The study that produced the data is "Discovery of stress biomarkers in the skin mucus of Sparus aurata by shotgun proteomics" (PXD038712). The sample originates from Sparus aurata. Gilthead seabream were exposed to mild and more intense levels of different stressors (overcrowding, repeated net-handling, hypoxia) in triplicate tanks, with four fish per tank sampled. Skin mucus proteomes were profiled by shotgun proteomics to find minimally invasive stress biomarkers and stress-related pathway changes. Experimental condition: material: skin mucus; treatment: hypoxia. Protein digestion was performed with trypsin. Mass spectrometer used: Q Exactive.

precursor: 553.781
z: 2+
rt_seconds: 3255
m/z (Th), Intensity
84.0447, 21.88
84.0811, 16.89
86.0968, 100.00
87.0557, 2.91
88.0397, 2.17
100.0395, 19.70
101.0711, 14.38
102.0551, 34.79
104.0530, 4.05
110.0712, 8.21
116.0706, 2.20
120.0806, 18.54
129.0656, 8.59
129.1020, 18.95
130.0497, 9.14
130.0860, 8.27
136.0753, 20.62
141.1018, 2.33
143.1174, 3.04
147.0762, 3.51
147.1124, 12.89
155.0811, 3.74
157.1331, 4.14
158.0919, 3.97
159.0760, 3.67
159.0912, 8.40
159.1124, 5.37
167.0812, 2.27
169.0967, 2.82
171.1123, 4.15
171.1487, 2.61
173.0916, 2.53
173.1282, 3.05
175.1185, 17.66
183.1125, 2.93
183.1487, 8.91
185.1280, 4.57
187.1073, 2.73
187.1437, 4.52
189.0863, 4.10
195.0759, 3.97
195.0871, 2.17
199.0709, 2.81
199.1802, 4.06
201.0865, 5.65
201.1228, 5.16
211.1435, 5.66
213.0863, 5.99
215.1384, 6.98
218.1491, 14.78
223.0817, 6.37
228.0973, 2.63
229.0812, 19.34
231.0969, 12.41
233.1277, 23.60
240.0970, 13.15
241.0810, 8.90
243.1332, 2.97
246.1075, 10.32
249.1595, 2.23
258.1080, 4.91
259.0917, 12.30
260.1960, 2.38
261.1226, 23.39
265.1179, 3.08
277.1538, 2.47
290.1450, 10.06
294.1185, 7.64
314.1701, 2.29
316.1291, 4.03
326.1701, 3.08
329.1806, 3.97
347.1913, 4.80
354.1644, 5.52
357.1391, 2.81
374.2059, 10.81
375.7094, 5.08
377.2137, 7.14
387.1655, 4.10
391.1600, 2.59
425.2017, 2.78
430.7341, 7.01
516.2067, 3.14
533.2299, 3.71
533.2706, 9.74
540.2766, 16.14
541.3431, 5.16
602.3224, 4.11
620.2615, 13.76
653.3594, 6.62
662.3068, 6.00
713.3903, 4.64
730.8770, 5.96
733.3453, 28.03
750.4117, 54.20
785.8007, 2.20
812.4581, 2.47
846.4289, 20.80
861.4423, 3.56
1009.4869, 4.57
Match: [Acetyl]-GEQPIYTTR
Confidence: probable
Modified residues: acetylation on the N-terminus
Intensity explained: 41%
Bond coverage: 7 of 8
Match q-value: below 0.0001
Organism: Sparus aurata
Neutral mass: 1105.547 Da
Marked peaks:
- y1 +R, 175.1185
- y3 +TT, 377.2137
- y4 +Y, 540.2766
- y5 +I, 653.3594
- y6 +P, 750.4117
- y6++, 375.7094
- b1 +[Acetyl]-G, 100.0395
- b2 +E, 229.0812
- b3 +Q, 357.1391
- y1-NH3, 158.0919
- y7-NH3, 861.4423
- y7-H2O++, 430.7341
- a2, 201.0865
- int. PIY, 374.2059
- imm(E-H2O), 84.0447
- imm(L/I), 86.0968
- imm(Q), 101.0711
- imm(E), 102.0551
- imm(Y), 136.0753
Likely also present: EEIAEWEAK (2+, m/z 552.76): y1 147.1124, y2 218.1491, b2 259.0917, y3 347.1913, y4 533.2706, y6 733.3453, y7 846.4289